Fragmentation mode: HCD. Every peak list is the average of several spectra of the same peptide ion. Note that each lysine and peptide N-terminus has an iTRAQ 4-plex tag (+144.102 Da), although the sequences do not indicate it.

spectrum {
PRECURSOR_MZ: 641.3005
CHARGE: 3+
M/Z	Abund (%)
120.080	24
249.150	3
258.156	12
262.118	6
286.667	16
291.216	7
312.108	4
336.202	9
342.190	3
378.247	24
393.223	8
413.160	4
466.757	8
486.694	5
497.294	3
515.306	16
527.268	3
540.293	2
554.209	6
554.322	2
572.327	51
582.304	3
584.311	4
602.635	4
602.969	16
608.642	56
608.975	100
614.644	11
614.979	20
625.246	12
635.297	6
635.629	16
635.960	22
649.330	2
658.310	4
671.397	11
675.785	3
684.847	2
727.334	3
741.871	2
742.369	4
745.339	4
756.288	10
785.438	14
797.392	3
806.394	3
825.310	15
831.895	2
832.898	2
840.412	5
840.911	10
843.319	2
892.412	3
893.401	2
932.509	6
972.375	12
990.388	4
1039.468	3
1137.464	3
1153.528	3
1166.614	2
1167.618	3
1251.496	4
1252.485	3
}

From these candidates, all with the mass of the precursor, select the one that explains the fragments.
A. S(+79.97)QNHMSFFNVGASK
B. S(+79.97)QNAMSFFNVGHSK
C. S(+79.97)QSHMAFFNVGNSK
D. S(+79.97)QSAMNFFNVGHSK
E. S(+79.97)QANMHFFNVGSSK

B, namely S(+79.97)QNAMSFFNVGHSK.

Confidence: 99%
Assignments: {"y1": 291.216, "y2": 378.247, "y3": 515.306, "y3^2+": 258.156, "y4": 572.327, "y4^2+": 286.667, "y5": 671.397, "y5^2+": 336.202, "y6": 785.438, "y6^2+": 393.223, "y7": 932.509, "y7^2+": 466.757, "y8^2+": 540.293, "y9": 1166.614, "y10^2+": 649.330, "y11^2+": 684.847, "y12^2+": 741.871, "b1": 312.108, "b3": 554.209, "b4": 625.246, "b5": 756.288, "b6": 843.319, "b7": 990.388, "b8": 1137.464, "b9": 1251.496, "y3-18": 497.294, "y3-18^2+": 249.150, "y4-18": 554.322, "y13-17^2+": 797.392, "b2-98": 342.190, "b4-98": 527.268, "b5-98": 658.310, "b6-98": 745.339, "b6-18": 825.310, "b7-98": 892.412, "b7-18": 972.375, "b9-98": 1153.528, "precursor-98^3+": 608.642, "precursor-18^3+": 635.297, "precursor-17^3+": 635.629, "int(FN)": 262.118, "imm(F)": 120.080, "precursor-98^3+ isotope": 608.975, "precursor-17^3+ isotope": 635.960, "y12^2+ isotope": 742.369, "b7-98 isotope": 893.401, "y9 isotope": 1167.618, "b9 isotope": 1252.485}